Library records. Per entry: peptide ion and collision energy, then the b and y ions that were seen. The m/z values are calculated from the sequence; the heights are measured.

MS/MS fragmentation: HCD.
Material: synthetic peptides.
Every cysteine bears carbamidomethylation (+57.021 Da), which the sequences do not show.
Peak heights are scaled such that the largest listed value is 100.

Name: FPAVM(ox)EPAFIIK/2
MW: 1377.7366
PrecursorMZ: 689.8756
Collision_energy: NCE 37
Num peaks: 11
147.11 100 y1+
245.13 54 b2+
260.20 51 y2+
316.17 86 b3+
562.27 14 b5+
688.44 38 y6+
691.31 22 b6+
859.40 43 b8+
964.52 18 y8+
1006.47 15 b9+
1134.62 12 y10+

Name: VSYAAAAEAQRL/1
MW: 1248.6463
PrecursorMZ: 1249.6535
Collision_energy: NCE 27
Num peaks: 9
416.26 12 y3+
487.30 100 y4+
563.28 14 b6+
634.32 22 b7+
758.42 10 y7+
763.36 32 b8+
834.40 28 b9+
900.49 12 y9+
1118.56 74 b11+

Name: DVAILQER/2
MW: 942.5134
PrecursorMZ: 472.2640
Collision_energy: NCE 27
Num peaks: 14
175.12 4 y1+
215.10 47 b2+
273.16 2 y4++
286.14 39 b3+
304.16 3 y2+
329.70 2 y5++
365.22 2 y6++
399.22 7 b4+
414.75 1 y7++
432.22 16 y3+
512.31 1 b5+
545.30 70 y4+
658.39 37 y5+
729.43 100 y6+

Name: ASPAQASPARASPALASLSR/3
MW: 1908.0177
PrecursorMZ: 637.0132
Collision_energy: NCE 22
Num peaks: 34
159.08 23 b2+
175.12 2 y1+
256.13 7 b3+
262.15 2 y2+
327.17 19 b4+
375.24 2 y3+
407.74 31 y8++
451.26 2 y9++
455.22 22 b5+
462.27 10 y4+
469.25 22 b10++
504.76 6 b11++
526.26 21 b6+
533.30 12 y5+
548.28 40 b12++
564.83 1 y11++
596.81 3 b13++
632.33 12 b14++
646.39 8 y6+
648.87 61 y13++
688.87 9 b15++
692.39 83 y14++
717.43 4 y7+
724.39 5 b16++
727.91 100 y15++
791.94 67 y16++
814.48 34 y8+
827.46 29 y17++
875.98 67 y18++
901.51 2 y9+
919.50 2 y19++
937.48 2 b10+
972.55 2 y10+
1095.55 8 b12+

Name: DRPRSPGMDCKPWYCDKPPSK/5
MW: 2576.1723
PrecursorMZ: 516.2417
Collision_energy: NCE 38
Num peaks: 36
147.11 15 y1+
186.12 1 y5+++
214.63 9 y4++
234.14 14 y2+
237.13 1 b6+++
263.15 5 b4++
272.14 7 b2+
278.68 1 y5++
306.66 3 b5++
331.20 30 y3+
383.70 5 b7++
426.54 3 y10+++
428.25 64 y4+
449.22 28 b8++
466.55 5 b12+++
497.74 4 y8++
506.74 100 b9++
525.29 2 b4+
528.58 5 b13+++
556.35 8 y5+
582.93 4 b14+++
586.75 11 b10++
590.78 3 y9++
636.28 4 b15+++
639.30 6 y10++
650.80 22 b11++
671.37 4 y6+
674.62 7 b16+++
699.32 2 b12++
717.32 2 b17+++
792.36 3 b13++
831.40 8 y7+
994.47 8 y8+
1011.42 2 b16++
1172.49 1 b10+
1180.55 3 y9+

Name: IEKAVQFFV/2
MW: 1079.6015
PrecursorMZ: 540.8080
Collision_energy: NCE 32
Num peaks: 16
118.09 49 y1+
243.13 26 b2+
265.15 100 y2+
335.20 16 b6++
371.23 9 b3+
408.73 12 b7++
412.22 5 y3+
442.27 28 b4+
482.27 8 b8++
540.28 6 y4+
541.33 27 b5+
669.39 46 b6+
816.46 98 b7+
838.48 27 y7+
963.53 11 b8+
967.52 13 y8+

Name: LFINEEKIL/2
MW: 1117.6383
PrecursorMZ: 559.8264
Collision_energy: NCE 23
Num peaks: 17
132.10 19 y1+
245.19 16 y2+
261.16 88 b2+
373.28 8 y3+
374.24 13 b3+
429.75 26 y7++
488.29 3 b4+
494.28 9 b8++
502.32 15 y4+
503.28 8 y8++
617.33 5 b5+
631.37 15 y5+
745.41 67 y6+
858.49 100 y7+
874.47 22 b7+
987.55 22 b8+
1005.56 16 y8+

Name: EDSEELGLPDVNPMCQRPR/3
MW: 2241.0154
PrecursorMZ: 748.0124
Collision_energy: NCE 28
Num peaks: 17
175.12 8 y1+
245.08 3 b2+
272.17 7 y2+
461.15 5 b4+
472.73 2 y7++
579.29 21 y9++
590.19 3 b5+
685.33 71 y11++
703.28 2 b6+
716.36 3 y5+
741.87 19 y12++
770.38 100 y13++
826.92 51 y14++
873.38 3 b8+
891.44 30 y15++
955.96 10 y16++
999.48 12 y17++

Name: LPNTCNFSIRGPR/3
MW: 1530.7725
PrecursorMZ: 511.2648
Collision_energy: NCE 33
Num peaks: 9
175.12 19 y1+
211.14 4 b2+
329.19 4 y3+
416.74 2 y7++
473.76 10 y8++
553.78 18 y9++
604.30 47 y10++
661.33 100 y11++
709.85 81 y12++